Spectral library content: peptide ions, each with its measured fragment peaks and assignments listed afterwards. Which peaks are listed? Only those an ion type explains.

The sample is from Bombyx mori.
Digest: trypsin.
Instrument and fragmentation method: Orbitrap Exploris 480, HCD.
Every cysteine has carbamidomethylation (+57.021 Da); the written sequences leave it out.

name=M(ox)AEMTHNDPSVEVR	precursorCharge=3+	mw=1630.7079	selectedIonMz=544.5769
M/Z	int	Annotation
155.08	6	b2-CH4SO
158.09	14	y1-NH3
175.12	85	y1
185.09	4	int. PS
191.09	26	a2
219.08	9	b2
239.11	7	int. TH
252.11	5	int. HN
257.16	18	y2-NH3
274.19	35	y2
284.12	5	b3-CH4SO
284.16	13	int. PSV
343.70	10	y6++
348.12	5	b3
367.14	8	int. HND
403.23	12	y3
468.18	6	int. THND
485.27	7	y4-NH3
502.30	13	y4
526.76	12	y9++
577.29	6	y10++
589.33	20	y5
686.38	100	y6
698.32	5	y12-H2O++
801.42	10	y7
915.45	20	y8
1052.52	4	y9
Posterior probability: 98%

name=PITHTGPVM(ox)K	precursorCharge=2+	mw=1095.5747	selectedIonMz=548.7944
M/Z	int	Annotation
129.10	47	y1-H2O
130.09	19	y1-NH3
147.11	27	y1
183.15	100	a2
187.14	5	int. IT-CO
211.12	5	int. TH-CO
211.14	34	b2
215.14	5	int. IT
230.15	19	y2-CH4SO
239.11	19	int. TH
294.15	23	y2
312.19	14	b3
340.16	5	int. THT
352.20	4	int. ITH
352.69	4	b7++
361.20	6	y7-CH4SO++
384.20	5	y7-H2O++
393.21	11	y7++
402.23	6	b8++
411.73	11	y8-CH4SO++
421.26	6	a4
426.27	6	y4-CH4SO
434.72	9	y8-H2O++
443.73	13	y8++
449.25	6	b4
483.29	13	y5-CH4SO
490.27	9	y4
500.27	4	y9++
516.80	24	parent-CH4SO++
539.79	6	parent-H2O++
584.34	23	y6-CH4SO
589.32	8	b6-H2O
607.32	9	b6
648.34	25	y6
721.40	17	y7-CH4SO
775.45	11	a8
785.41	18	y7
803.44	16	b8
822.45	36	y8-CH4SO
868.44	7	y8-H2O
886.45	32	y8
935.53	7	y9-CH4SO
999.54	4	y9
Posterior probability: 99%

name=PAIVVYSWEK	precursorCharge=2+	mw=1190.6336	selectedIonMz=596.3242
M/Z	int	Annotation
129.10	16	y1-H2O
130.09	9	y1-NH3
136.08	16	imm Y
141.10	56	a2
147.11	15	y1
157.13	6	int. AI-CO
159.09	15	imm W
169.10	100	b2
171.15	3	int. VV-CO
185.13	4	int. AI
185.17	9	int. IV-CO
199.14	4	int. VV
213.16	6	int. IV
258.15	8	y2-H2O
263.14	3	int. VY
274.12	5	int. SW
276.16	7	y2
282.18	33	b3
284.20	5	int. AIV
312.23	3	int. IVV
316.13	4	int. WE
350.17	3	int. VYS
353.26	6	a4
362.21	5	int. VVY
381.25	10	b4
462.23	14	y3
480.32	3	b5
532.25	8	y4-NH3
549.27	20	y4
712.33	25	y5
811.40	26	y6
910.47	29	y7
1023.55	17	y8
1094.59	15	y9
Posterior probability: 99%

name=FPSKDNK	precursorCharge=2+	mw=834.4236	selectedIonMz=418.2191
M/Z	int	Annotation
101.11	2	imm K
120.08	100	imm F
129.10	31	y1-H2O
130.09	9	y1-NH3
147.11	17	y1
157.10	3	int. PS-CO
185.09	3	int. PS
216.13	4	int. SK
217.13	10	a2
243.15	2	y2-H2O
244.13	5	y2-NH3
245.13	7	b2
261.16	22	y2
331.16	3	int. SKD
335.68	6	y6-H2O++
336.17	6	y6-NH3++
344.69	32	y6++
359.16	2	y3-NH3
376.18	9	y3
428.22	11	int. PSKD
487.26	2	y4-NH3
504.28	6	y4
542.26	3	int. PSKDN
557.27	2	b5-H2O
573.30	4	y5-H2O
574.29	6	y5-NH3
591.31	25	y5
670.35	3	y6-H2O
671.34	4	y6-NH3
688.36	26	y6
Posterior probability: 99%